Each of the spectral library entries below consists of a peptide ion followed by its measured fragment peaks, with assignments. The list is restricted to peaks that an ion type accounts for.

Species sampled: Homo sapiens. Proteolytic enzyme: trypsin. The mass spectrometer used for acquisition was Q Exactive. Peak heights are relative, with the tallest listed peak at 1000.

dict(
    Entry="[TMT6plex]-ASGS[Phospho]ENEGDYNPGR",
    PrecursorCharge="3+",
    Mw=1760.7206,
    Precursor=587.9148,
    mass=np.array([112.087, 136.075, 155.081, 158.092, 175.119, 215.113, 230.170, 232.140, 273.212, 278.112, 301.206, 312.166, 329.192, 360.243, 388.238, 417.265, 426.211, 443.235, 445.260, 514.281, 606.298, 643.323, 721.324, 757.366, 778.345, 907.388]),
    rel=np.array([113, 895, 81, 149, 608, 81, 563, 104, 126, 96, 383, 701, 1000, 93, 381, 78, 175, 414, 418, 455, 867, 772, 210, 408, 492, 89]),
    label=["immonium R-17", "immonium Y", "internal PG", "y1-17", "y1", "y2-17", "cleaved tag", "y2", "a1", "internal YN", "b1", "y3-17", "y3", "a2", "b2", "a3", "y4-17", "y4", "b3", "b4-98", "y5", "b5-98", "y6", "b6-98", "y7", "y8"]
)
Estimated probability: 0.99

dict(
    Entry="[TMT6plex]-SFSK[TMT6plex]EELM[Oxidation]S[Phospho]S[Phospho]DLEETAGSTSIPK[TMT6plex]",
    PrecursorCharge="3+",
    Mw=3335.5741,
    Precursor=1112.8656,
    mass=np.array([230.170, 289.207, 317.202, 376.275, 436.275, 464.269, 473.328, 487.307, 519.305, 551.303, 583.826, 586.411, 631.363, 640.367, 673.443, 774.489, 861.521, 908.559, 918.543, 989.584, 1037.599, 1090.627, 1138.645, 1166.645, 1251.730, 1279.727, 1362.762]),
    rel=np.array([356, 30, 60, 151, 20, 26, 1000, 24, 66, 22, 188, 38, 19, 124, 52, 34, 31, 19, 63, 39, 29, 18, 21, 67, 21, 47, 17]),
    label=["cleaved tag", "a1", "b1", "y1", "a2", "b2", "y2", "internal K[TMT6plex]E", "b5^2", "b3", "b6^2", "y3", "b7-18^2", "b7^2", "y4", "y5", "y6", "b4", "y7", "y8", "b5", "y9", "a6", "b6", "a7", "b7", "b8-64"]
)
Estimated probability: 0.90